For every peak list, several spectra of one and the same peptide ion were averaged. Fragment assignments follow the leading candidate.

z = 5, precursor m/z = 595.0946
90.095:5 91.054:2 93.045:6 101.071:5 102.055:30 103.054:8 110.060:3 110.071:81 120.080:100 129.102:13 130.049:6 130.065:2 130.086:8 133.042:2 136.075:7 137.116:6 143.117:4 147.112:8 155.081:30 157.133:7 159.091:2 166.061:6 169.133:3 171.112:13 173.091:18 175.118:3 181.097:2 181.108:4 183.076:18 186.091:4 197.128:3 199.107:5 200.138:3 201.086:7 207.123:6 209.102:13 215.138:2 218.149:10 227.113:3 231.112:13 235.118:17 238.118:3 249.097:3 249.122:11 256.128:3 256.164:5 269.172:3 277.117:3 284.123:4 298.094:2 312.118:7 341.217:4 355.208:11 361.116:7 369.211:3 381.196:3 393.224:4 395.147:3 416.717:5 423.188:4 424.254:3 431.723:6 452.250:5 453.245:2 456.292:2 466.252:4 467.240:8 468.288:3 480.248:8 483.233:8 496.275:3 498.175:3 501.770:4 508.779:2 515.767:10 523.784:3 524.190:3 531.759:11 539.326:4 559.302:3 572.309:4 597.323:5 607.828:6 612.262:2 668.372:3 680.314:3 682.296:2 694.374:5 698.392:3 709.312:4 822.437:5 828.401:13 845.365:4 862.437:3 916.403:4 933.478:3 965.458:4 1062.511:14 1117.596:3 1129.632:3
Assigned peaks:
147.11,y1+ +K
218.15,y2+ +A
355.21,y3+ +H
468.29,y4+ +I
539.33,y5+ +A
668.37,y6+ +E
828.40,y7+ +C(cam)
965.46,y8+ +H
483.23,y8++
1062.51,y9+ +P
531.76,y9++
201.09,b2+ +EA
129.10,y1-H2O+
130.09,y1-NH3+
200.14,y2-H2O+
183.08,b2-H2O+
312.12,b3-H2O+
102.06,a1+
173.09,a2+
143.12,int(GI-CO)
171.11,int(GI)
181.10,int(PT-H2O)
181.11,int(HA-CO)
199.11,int(PT)
207.12,int(PH-CO)
209.10,int(HA)
235.12,int(PH)
238.12,int(PTG-H2O)
249.12,int(EF-CO)
256.13,int(PTG)
256.16,int(AIA)
277.12,int(EF)
298.09,int(HC(cam))
361.12,int(C(cam)EA)
369.21,int(PTGI)
393.22,int(AIHA)
395.15,int(PHC(cam))
498.18,int(HC(cam)EA)
524.19,int(PHC(cam)E)
101.07,Q immonium
110.07,H immonium
120.08,F immonium
133.04,C(cam) immonium
Leading candidate: EAEFPTGIM(ox)LEQH(ac)AIAIPHC(cam)EAIHAK
How sure: 90%
Mods: oxidation on M9, acetylation on H13 and carbamidomethylation on C20
Formula: C131H203N35O40S2
Theoretical neutral mass: 2970.4368 Da
Intensity explained: 65%
From protein: PTS system galactitol-specific EIIA component (gatA, P69828)
Organism: Escherichia coli
Order not shown by the fragments: E1-A2, E3-I17

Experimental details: In terms of species, the sample is from Escherichia coli. Fragmentation technique: HCD.